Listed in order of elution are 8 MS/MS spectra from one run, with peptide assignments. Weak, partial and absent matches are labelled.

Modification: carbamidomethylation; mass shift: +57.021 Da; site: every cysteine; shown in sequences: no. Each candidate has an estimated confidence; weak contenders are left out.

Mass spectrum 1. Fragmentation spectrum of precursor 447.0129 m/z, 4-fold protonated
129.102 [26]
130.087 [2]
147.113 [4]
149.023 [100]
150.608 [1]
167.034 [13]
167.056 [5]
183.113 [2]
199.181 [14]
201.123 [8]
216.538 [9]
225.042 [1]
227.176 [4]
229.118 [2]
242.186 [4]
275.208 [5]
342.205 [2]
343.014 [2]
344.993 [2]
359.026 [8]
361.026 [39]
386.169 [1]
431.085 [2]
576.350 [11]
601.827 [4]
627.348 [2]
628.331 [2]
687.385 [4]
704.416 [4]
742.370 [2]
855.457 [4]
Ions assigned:
mz,ion
129.102,y1-18
130.087,y1-17
147.113,y1
199.181,a2
227.176,b2
275.208,y2
342.205,b3
576.350,y5
601.827,y11^2
687.385,y6-17
704.416,y6
Peptide matches:
- LLDIKPSSNLQGMIKK (fairly confident, 90%)

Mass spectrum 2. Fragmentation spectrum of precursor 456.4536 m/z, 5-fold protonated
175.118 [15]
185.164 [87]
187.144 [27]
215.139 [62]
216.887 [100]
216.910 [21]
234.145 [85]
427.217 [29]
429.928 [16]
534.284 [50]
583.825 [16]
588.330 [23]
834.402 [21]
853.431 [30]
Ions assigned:
mz,ion
185.164,a2
187.144,TL-28 internal
215.139,TL internal
234.145,y2
427.217,y7^2
534.284,y9^2
583.825,y10^2
853.431,y7
Peptide matches:
- VIEIKIEGTEVTLHRPNDSK (tentative, 60%)

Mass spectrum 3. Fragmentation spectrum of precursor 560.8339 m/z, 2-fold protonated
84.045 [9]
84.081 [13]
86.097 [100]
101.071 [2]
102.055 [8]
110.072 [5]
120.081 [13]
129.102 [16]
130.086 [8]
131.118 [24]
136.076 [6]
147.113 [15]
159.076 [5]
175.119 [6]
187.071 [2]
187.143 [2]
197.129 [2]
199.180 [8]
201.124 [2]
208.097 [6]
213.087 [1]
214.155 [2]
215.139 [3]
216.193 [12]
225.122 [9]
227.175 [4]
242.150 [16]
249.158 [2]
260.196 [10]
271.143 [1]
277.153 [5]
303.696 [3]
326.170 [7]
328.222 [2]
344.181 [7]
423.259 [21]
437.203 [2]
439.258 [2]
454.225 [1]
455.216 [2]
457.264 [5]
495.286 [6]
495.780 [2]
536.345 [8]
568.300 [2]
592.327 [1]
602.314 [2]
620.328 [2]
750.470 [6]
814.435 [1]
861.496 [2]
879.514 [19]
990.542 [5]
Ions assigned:
mz,ion
84.045,immonium E-18
84.081,immonium K-17
86.097,immonium L/I
101.071,immonium Q
102.055,immonium E
129.102,y1-18
130.086,y1-17
136.076,immonium Y
147.113,y1
187.143,TL-28 internal
197.129,TL-18 internal
199.180,LI-28 internal
214.155,a2
215.139,TL internal
225.122,b2-17
227.175,LI internal
242.150,b2
249.158,IY-28 internal
260.196,y2
277.153,IY internal
326.170,ETL-18 internal
328.222,TLI internal
344.181,ETL internal
423.259,y3
454.225,b4-18
455.216,b4-17
457.264,ETLI internal
495.286,y8-18^2
495.780,y8-17^2
536.345,y4
568.300,b5-17
750.470,y6
861.496,y7-18
879.514,y7
990.542,y8-17
Peptide matches:
- LQETLIYLK (confident, 99%)

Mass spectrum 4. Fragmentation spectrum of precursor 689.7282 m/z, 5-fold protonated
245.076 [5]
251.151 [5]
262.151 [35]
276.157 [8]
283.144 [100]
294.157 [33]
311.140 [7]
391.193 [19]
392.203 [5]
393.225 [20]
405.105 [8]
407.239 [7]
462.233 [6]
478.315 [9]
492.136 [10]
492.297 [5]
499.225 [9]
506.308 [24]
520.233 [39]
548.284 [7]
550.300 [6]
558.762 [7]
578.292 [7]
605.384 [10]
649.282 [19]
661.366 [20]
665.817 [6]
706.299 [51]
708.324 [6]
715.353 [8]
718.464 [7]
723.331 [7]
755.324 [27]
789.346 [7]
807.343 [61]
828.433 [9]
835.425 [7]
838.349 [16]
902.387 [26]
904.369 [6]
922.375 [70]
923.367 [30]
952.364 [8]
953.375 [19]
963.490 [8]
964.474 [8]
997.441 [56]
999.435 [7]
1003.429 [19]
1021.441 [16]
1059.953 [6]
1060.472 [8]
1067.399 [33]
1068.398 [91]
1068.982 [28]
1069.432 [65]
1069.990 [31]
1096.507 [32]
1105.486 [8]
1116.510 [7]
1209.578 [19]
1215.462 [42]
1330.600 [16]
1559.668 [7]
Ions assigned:
mz,ion
262.151,y2
294.157,VGH internal
391.193,y3
393.225,VVGH internal
405.105,CED internal
407.239,GHVL internal
478.315,a5
492.136,SCED internal
506.308,b5
520.233,y4
578.292,PETHL internal
605.384,b6
649.282,y5
706.299,y6
715.353,PETHLH internal
718.464,b7
789.346,y7-18
807.343,y7
904.369,y8-18
922.375,y8
1003.429,y9-18
1021.441,y9
1060.472,y18-17^2
1068.982,y18^2
1209.578,b11
1559.668,y13
Peptide matches:
- LVVGHVLSCEDVPETHLHLCQVDTGEEESR (fairly confident, 90%)

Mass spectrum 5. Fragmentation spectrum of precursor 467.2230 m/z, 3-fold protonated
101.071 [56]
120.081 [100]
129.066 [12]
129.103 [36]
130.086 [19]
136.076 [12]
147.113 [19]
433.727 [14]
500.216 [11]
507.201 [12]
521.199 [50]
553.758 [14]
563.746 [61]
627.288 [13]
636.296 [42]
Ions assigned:
mz,ion
101.071,a1
120.081,immonium F
129.103,y1-18
130.086,y1-17
147.113,y1
627.288,y11-18^2
636.296,y11^2
Peptide matches:
- QVM[Oxidation]AEFFEPSAK (tentative, 60%)

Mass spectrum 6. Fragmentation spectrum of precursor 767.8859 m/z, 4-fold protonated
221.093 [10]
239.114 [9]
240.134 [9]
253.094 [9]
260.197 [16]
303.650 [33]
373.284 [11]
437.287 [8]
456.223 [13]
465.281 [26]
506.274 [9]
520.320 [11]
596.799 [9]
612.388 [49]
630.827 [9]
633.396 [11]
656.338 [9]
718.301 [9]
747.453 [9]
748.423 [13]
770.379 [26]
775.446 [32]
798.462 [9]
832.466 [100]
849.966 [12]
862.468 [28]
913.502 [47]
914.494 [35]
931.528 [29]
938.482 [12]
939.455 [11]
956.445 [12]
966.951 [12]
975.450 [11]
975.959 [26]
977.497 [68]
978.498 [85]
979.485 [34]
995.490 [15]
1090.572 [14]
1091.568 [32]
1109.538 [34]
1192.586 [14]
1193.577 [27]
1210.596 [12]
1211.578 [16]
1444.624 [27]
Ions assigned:
mz,ion
437.287,b4-17
456.223,y4
506.274,PIGHT internal
612.388,b6
656.338,y6
747.453,a7
770.379,y7
775.446,b7
832.466,b8
914.494,b9-17
931.528,b9
956.445,y8
966.951,y17-17^2
975.450,y17^2
1444.624,y12
Peptide matches:
- RVVVTGYGVTSPIGHTPEDFWNSLHDGK (fairly confident, 90%)

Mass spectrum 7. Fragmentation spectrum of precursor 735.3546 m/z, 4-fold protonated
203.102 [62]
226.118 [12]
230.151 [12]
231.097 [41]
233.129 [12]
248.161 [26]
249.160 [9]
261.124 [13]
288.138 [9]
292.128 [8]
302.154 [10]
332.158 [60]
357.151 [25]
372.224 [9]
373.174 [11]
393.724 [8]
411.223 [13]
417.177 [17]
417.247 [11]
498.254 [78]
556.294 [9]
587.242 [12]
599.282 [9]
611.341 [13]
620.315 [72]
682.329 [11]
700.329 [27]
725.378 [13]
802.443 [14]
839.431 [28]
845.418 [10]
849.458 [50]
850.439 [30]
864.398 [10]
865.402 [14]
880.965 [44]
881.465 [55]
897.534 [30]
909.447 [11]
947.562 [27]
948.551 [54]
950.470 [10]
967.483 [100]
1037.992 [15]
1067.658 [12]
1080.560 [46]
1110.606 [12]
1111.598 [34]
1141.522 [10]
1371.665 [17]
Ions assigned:
mz,ion
203.102,a2
230.151,y2-18
231.097,b2
248.161,y2
292.128,YQ internal
357.151,GANN internal
411.223,y3
417.177,b3
498.254,y4
587.242,b5-18
611.341,y5
700.329,b6-18
725.378,y6
839.431,y7
865.402,b7
950.470,y9-17
967.483,y9
1080.560,y10
1371.665,y12
Peptide matches:
- TEWTSIFSGLDSDKYQIGANNISYTK (fairly confident, 90%)

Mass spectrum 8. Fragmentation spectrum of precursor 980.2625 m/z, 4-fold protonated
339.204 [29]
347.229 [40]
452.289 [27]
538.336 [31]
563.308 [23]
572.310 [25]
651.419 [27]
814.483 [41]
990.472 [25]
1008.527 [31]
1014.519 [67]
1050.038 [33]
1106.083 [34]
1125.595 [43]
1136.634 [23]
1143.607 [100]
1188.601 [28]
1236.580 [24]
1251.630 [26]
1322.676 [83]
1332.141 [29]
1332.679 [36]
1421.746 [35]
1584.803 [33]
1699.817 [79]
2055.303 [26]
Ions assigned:
mz,ion
339.204,PQI internal
347.229,y3
452.289,PQIL internal
538.336,b5
563.308,b11-18^2
572.310,b11^2
651.419,b6
814.483,b7
1008.527,y9
1106.083,y20^2
1125.595,b11-18
1136.634,y10
1143.607,b11
1322.676,y12
1421.746,y13
1584.803,y14
Peptide matches:
- KAPQILYAGNSISSNYLADLVDYVADKDFSVNVISK (fairly confident, 90%)

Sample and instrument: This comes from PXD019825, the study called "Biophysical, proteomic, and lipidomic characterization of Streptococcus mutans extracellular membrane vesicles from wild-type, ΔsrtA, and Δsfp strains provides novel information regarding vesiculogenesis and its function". Sample origin: Streptococcus mutans serotype C. Sample details: material: cytoplasmic membrane; medium: Terleckyj defined medium; genotype: sfp deletion. enzyme=trypsin. Analysis was carried out on Q Exactive HF.